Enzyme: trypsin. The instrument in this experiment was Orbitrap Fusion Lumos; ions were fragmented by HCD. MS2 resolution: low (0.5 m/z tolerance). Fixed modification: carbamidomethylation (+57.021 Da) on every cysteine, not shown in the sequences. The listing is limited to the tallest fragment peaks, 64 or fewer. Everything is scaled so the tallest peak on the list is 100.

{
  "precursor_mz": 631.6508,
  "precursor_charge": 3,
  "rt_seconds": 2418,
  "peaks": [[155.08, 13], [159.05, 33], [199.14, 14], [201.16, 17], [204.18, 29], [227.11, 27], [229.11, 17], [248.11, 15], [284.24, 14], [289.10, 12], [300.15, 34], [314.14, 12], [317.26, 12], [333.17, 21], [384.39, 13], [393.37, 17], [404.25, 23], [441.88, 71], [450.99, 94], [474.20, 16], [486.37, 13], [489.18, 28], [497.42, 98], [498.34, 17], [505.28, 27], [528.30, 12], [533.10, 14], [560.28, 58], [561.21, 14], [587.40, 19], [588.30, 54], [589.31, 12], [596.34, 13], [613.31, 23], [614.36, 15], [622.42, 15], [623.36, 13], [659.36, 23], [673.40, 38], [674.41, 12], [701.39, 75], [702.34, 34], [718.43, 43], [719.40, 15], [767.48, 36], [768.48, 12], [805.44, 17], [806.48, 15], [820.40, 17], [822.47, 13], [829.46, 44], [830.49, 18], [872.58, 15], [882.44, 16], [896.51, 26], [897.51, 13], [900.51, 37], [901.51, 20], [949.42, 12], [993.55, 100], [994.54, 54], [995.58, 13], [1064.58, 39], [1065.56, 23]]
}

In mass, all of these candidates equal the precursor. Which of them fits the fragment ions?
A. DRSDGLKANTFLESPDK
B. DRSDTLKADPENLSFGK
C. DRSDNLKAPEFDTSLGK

Answer: C
The b and y ions that match come to 4 for A, 6 for B and 19 for C.

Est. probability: 0.99
Fragment assignments:
  204.18 y2+
  317.26 y3+
  404.25 y4+
  505.28 y5+
  767.48 y7+
  384.39 y7++
  896.51 y8+
  993.55 y9+
  497.42 y9++
  1064.58 y10+
  533.10 y10++
  474.20 b4+
  588.30 b5+
  701.39 b6+
  829.46 b7+
  900.51 b8+
  450.99 b8++
  441.88 b8-H2O++
  673.40 a6+
  589.31 b5+ iso1
  702.34 b6+ iso1
  768.48 y7+ iso1
  830.49 b7+ iso1
  897.51 y8+ iso1
  901.51 b8+ iso1
  994.54 y9+ iso1
  1065.56 y10+ iso1